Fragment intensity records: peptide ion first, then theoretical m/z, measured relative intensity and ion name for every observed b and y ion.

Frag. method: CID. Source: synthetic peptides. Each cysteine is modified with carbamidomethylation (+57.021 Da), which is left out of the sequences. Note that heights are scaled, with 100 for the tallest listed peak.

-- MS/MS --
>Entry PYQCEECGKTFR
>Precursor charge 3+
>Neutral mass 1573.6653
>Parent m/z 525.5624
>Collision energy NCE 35
  175.119 : 3 "y1"
  212.121 : 1 "y3²⁺"
  261.123 : 18 "b2"
  276.169 : 1 "y4²⁺"
  304.679 : 2 "y5²⁺"
  322.187 : 4 "y2"
  384.695 : 24 "y6²⁺"
  389.182 : 13 "b3"
  423.235 : 19 "y3"
  449.216 : 14 "y7²⁺"
  513.737 : 13 "y8²⁺"
  549.213 : 4 "b4"
  551.330 : 3 "y4"
  576.726 : 2 "b9²⁺"
  593.753 : 66 "y9²⁺"
  608.352 : 11 "y5"
  627.250 : 2 "b10²⁺"
  657.782 : 92 "y10²⁺"
  678.255 : 7 "b5"
  700.784 : 2 "b11²⁺"
  739.314 : 100 "y11²⁺"
  768.382 : 7 "y6"
  807.298 : 8 "b6"
  897.425 : 3 "y7"
  967.328 : 1 "b7"
  1024.350 : 1 "b8"
  1026.467 : 2 "y8"
  1152.445 : 1 "b9"
  1186.498 : 2 "y9"
  1314.557 : 1 "y10"

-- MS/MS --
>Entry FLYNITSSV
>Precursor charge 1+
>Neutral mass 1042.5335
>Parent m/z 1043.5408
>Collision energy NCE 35
  393.198 : 4 "y4"
  424.223 : 2 "b3"
  506.282 : 4 "y5"
  538.266 : 16 "b4"
  620.325 : 11 "y6"
  651.350 : 73 "b5"
  752.398 : 52 "b6"
  783.388 : 19 "y7"
  839.430 : 56 "b7"
  896.472 : 1 "y8"
  926.462 : 100 "b8"

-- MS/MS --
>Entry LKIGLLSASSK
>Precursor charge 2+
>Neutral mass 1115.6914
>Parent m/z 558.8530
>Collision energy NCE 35
  234.145 : 1 "y2"
  240.127 : 1 "y5²⁺"
  242.186 : 21 "b2"
  321.177 : 2 "y3"
  353.211 : 1 "y7²⁺"
  355.270 : 15 "b3"
  363.250 : 1 "b7²⁺"
  392.214 : 4 "y4"
  412.292 : 3 "b4"
  438.263 : 1 "y9²⁺"
  442.284 : 1 "b9²⁺"
  479.246 : 11 "y5"
  502.311 : 20 "y10²⁺"
  525.376 : 7 "b5"
  592.330 : 15 "y6"
  638.460 : 8 "b6"
  705.414 : 6 "y7"
  725.492 : 3 "b7"
  762.436 : 52 "y8"
  796.529 : 4 "b8"
  875.520 : 100 "y9"
  883.561 : 2 "b9"
  970.593 : 1 "b10"
  1003.615 : 1 "y10"

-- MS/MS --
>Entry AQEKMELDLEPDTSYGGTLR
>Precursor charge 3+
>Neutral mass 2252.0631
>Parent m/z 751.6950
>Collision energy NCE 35
  229.124 : 1 "b4²⁺"
  252.150 : 1 "y5²⁺"
  288.203 : 1 "y2"
  329.146 : 1 "b3"
  333.682 : 1 "y6²⁺"
  359.165 : 1 "b6²⁺"
  377.198 : 1 "y7²⁺"
  389.251 : 1 "y3"
  415.707 : 1 "b7²⁺"
  446.272 : 5 "y4"
  457.241 : 2 "b4"
  473.221 : 4 "b8²⁺"
  485.235 : 1 "y9²⁺"
  503.294 : 20 "y5"
  529.763 : 13 "b9²⁺"
  533.762 : 100 "y10²⁺"
  588.281 : 2 "b5"
  594.284 : 49 "b10²⁺"
  598.283 : 7 "y11²⁺"
  642.811 : 2 "b11²⁺"
  654.825 : 2 "y12²⁺"
  666.357 : 17 "y6"
  700.324 : 3 "b12²⁺"
  712.339 : 2 "y13²⁺"
  717.324 : 4 "b6"
  768.881 : 1 "y14²⁺"
  794.364 : 8 "b14²⁺"
  830.408 : 7 "b7"
  854.437 : 11 "y8"
  875.896 : 12 "b15²⁺"
  898.922 : 1 "y16²⁺"
  904.406 : 5 "b16²⁺"
  932.917 : 2 "b17²⁺"
  945.435 : 12 "b8"
  962.970 : 1 "y17²⁺"
  969.464 : 5 "y9"
  1039.983 : 4 "b19²⁺"
  1058.519 : 11 "b9"
  1066.516 : 71 "y10"
  1091.520 : 1 "y19²⁺"
  1187.561 : 65 "b10"
  1195.559 : 4 "y11"
  1308.643 : 1 "y12"
  1399.641 : 1 "b12"
  1423.670 : 1 "y13"
  1500.689 : 1 "b13"
  1587.721 : 1 "b14"

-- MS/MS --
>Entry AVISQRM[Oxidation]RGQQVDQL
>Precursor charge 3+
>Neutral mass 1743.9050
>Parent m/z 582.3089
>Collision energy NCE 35
  171.113 : 1 "b2"
  260.160 : 3 "y2"
  284.197 : 1 "b3"
  328.198 : 1 "b6²⁺"
  371.229 : 1 "b4"
  375.187 : 9 "y3"
  472.251 : 1 "y8²⁺"
  474.256 : 3 "y4"
  479.766 : 1 "b8²⁺"
  499.287 : 1 "b5"
  508.277 : 1 "b9²⁺"
  572.306 : 8 "b10²⁺"
  602.314 : 2 "y5"
  623.820 : 1 "y10²⁺"
  636.336 : 16 "b11²⁺"
  655.389 : 1 "b6"
  685.870 : 69 "b12²⁺"
  687.849 : 2 "y11²⁺"
  730.373 : 1 "y6"
  731.365 : 8 "y12²⁺"
  743.383 : 65 "b13²⁺"
  787.907 : 31 "y13²⁺"
  802.424 : 1 "b7"
  807.412 : 100 "b14²⁺"
  837.441 : 1 "y14²⁺"
  958.525 : 1 "b8"
  1015.547 : 1 "b9"
  1090.531 : 1 "y9"

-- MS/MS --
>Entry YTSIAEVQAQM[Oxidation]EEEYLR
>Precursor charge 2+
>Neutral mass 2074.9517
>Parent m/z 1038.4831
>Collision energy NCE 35
  288.203 : 1 "y2"
  352.150 : 1 "b3"
  451.266 : 20 "y3"
  465.234 : 4 "b4"
  536.271 : 3 "b5"
  557.248 : 1 "y8²⁺"
  580.309 : 19 "y4"
  656.796 : 2 "y10²⁺"
  665.314 : 6 "b6"
  706.330 : 2 "y11²⁺"
  709.352 : 16 "y5"
  764.383 : 11 "b7"
  770.851 : 1 "y12²⁺"
  838.394 : 19 "y6"
  862.912 : 6 "y14²⁺"
  892.441 : 12 "b8"
  956.951 : 1 "y16²⁺"
  963.478 : 12 "b9"
  985.430 : 33 "y7"
  1091.537 : 7 "b10"
  1113.488 : 48 "y8"
  1184.525 : 87 "y9"
  1238.572 : 5 "b11"
  1312.584 : 100 "y10"
  1367.615 : 5 "b12"
  1411.652 : 45 "y11"
  1496.657 : 7 "b13"
  1540.695 : 22 "y12"
  1611.732 : 19 "y13"
  1625.700 : 7 "b14"
  1724.816 : 1 "y14"
  1788.763 : 4 "b15"
  1811.848 : 1 "y15"
  1901.847 : 6 "b16"
  1912.896 : 1 "y16"

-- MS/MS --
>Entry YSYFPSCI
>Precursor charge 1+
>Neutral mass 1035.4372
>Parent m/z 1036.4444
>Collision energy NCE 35
  292.133 : 1 "y2"
  379.165 : 2 "y3"
  414.166 : 1 "b3"
  476.217 : 100 "y4"
  561.234 : 1 "b4"
  623.286 : 22 "y5"
  658.287 : 2 "b5"
  745.319 : 3 "b6"
  786.349 : 13 "y6"
  873.381 : 1 "y7"
  905.350 : 18 "b7"